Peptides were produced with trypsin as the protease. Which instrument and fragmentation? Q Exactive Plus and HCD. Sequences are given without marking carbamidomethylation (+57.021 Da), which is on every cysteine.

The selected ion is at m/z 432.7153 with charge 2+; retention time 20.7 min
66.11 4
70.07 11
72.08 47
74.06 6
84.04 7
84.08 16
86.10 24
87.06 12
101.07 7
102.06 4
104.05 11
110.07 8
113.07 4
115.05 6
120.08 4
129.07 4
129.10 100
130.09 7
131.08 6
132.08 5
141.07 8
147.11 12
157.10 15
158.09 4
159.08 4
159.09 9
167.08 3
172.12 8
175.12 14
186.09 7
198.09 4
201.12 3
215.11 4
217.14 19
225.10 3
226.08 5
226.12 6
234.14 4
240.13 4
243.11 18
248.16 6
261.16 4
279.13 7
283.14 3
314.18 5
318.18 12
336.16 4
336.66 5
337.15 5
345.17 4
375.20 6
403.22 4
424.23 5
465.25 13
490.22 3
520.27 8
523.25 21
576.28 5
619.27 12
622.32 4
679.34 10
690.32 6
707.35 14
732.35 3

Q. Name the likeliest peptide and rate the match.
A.
* GGAGVGSMTK (prob. 99%)

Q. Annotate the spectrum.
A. immonium V at 72.08; immonium T at 74.06; immonium K-NH3 at 84.08; a2 at 87.06; immonium M at 104.05; b2 at 115.05; y1-H2O at 129.10; y1-NH3 at 130.09; y1 at 147.11; a3 at 158.09; b3 at 186.09; a4 at 215.11; b4-H2O at 225.10; b4 at 243.11; y2 at 248.16; y5 at 523.25; y6 at 622.32; y7 at 679.34